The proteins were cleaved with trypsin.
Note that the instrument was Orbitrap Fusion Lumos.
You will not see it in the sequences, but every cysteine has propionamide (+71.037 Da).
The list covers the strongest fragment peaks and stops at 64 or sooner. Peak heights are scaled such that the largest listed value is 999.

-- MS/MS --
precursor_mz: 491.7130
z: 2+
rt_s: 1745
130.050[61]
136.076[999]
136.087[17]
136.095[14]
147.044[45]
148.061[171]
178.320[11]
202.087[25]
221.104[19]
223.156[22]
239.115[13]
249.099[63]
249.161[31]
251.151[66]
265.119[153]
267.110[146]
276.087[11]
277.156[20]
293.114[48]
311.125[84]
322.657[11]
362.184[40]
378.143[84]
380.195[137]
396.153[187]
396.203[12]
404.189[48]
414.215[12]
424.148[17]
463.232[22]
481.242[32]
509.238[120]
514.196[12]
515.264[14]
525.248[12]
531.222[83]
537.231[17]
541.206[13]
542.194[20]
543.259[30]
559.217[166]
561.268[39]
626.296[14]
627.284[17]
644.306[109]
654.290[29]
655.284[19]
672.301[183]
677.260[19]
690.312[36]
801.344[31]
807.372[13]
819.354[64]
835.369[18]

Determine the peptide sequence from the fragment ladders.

A neutral mass of 981.411 Da follows from the precursor at m/z 491.7130 with charge 2+.

From the C-terminus, the y series, with water plus one proton (19.018) as its origin:
y1 148.061: +129.043 = E
y2 311.125: +163.064 = Y
y4 561.268: +250.143 = a gap that fits H + L/I (order open)
y5 690.312: +129.044 = E
y6 819.354: +129.042 = E
Going from the last y ion to the whole peptide (MH+): 163.06 = Y

From the N-terminus, the b series, with one proton (1.007) as its origin:
b2 293.114: +292.107 = a gap that fits E + Y (order open)
b4 559.217: +266.103 = a gap that fits E + H (order open)
b5 672.301: +113.084 = L/I
b6 835.369: +163.068 = Y
Delta (MH+ - H2O - last b): 129.04 = E

Across the two ladders, b 559.217 to the complement of y 561.268: 137.06 = H

The matching sequence is YEEHLYE, which has a calculated mass of 981.408 Da. The steps do not tell L from I, so the letters chosen there are not shown by the ladders.

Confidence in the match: very high, 99%
What each peak is: y1 +E (148.061), y2 +Y (311.125), y4 +HL (561.268), y5 +E (690.312), y6 +E (819.354), b2 +YE (293.114), b4 +EH (559.217), b5 +L (672.301), b6 +Y (835.369), y1-H2O (130.050), y4-H2O (543.259), y6-H2O (801.344), b4-H2O (541.206), b5-H2O (654.290), a2 (265.119), a4 (531.222), a5 (644.306), a6 (807.372), internal HL-CO (223.156), internal EH-CO (239.115), internal EH-H2O (249.099), internal LY-CO (249.161), internal HL (251.151), internal EH (267.110), internal LY (277.156), internal EHL-H2O (362.184), internal EEH-H2O (378.143), internal EHL (380.195), internal EEH (396.153), internal HLY (414.215), internal EEHL (509.238), imm. Y (136.076)